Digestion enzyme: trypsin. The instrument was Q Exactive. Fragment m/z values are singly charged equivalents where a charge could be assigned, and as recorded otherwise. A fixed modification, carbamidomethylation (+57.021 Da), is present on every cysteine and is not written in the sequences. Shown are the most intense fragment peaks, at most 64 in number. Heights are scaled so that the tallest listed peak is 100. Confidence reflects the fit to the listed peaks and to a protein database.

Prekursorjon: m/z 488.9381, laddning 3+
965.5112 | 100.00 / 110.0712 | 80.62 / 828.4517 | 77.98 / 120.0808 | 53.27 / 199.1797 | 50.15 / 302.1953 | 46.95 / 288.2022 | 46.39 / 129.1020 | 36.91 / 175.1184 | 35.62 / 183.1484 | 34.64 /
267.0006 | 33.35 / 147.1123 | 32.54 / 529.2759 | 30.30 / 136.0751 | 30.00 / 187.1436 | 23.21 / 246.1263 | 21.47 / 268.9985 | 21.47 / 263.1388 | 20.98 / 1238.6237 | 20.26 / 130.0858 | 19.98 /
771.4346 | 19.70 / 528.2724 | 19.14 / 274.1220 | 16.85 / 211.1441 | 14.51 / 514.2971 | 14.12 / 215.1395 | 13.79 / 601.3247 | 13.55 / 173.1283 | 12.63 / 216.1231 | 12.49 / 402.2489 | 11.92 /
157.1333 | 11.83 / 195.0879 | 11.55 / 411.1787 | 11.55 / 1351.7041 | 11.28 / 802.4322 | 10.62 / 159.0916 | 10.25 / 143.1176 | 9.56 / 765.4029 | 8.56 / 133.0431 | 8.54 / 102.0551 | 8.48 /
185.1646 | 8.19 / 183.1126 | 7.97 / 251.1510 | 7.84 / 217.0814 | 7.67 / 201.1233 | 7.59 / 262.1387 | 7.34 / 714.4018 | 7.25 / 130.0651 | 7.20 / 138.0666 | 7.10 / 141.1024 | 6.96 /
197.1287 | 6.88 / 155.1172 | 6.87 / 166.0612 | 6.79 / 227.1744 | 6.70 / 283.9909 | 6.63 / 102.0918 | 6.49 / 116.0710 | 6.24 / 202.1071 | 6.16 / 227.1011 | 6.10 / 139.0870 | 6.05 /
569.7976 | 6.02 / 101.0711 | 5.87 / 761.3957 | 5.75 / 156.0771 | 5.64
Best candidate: ILCIHGGLSPEIR, 0.99
PTMs: only the fixed ones | Elemental formula: C64H109N19O18S | Mass error: +0.4 ppm | Matched intensity: 42% | Bond coverage: 10 of 12 | Source protein: Serine/threonine-protein phosphatase (DASC09_032490, A0AAV5QNA0) | Observed mass: 1463.792 Da | Stretches of unproven order: C3-I4, P10-E11
Peak labels: {"102.06": "Imm-E", "110.07": "Imm-H", "133.04": "Imm-C(cam)", "175.12": "y_1", "199.18": "a_2", "227.17": "b_2", "288.20": "y_2", "411.18": "int. CIH", "514.30": "y_4", "601.32": "y_5", "714.40": "y_6", "771.43": "y_7", "828.45": "y_8", "965.51": "y_9", "1238.62": "y_11", "1351.70": "y_12"}